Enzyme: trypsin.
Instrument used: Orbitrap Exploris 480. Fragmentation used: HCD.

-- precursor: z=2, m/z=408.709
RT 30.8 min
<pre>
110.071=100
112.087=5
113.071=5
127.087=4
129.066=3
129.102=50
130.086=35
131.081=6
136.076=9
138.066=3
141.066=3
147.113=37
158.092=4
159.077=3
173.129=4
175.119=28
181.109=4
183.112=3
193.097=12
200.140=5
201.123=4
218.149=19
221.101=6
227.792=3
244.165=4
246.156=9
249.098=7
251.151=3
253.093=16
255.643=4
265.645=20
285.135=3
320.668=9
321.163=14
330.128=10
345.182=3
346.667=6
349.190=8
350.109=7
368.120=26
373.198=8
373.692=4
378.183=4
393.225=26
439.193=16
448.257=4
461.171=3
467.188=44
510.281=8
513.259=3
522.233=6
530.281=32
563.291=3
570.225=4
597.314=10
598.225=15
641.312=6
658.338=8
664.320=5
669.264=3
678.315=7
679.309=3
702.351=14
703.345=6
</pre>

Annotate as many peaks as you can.
y(1) +R 175.12
y(2) +A 246.16
y(3) +F 393.23
y(4) +H 530.28
y(4)++ 265.65
y(5) +Q 658.34
b(2) +AS 159.08
y(1)-NH3 158.09
y(4)-NH3 513.26
y(5)-NH3 641.31
y(5)-NH3++ 321.16
b(2)-H2O 141.07
a(2) 131.08
immonium H 110.07
immonium R-NH3 112.09

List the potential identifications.
  ASQHFAR: 0.99
Apparently also in the isolation window: HDDVMAK [z=2] - y(1) 147.11, y(2) 218.15, b(2) 253.09, y(3) 349.19, b(3) 368.12, y(4) 448.26, b(4) 467.19, b(5) 598.23, b(6) 669.26, y(6) 678.32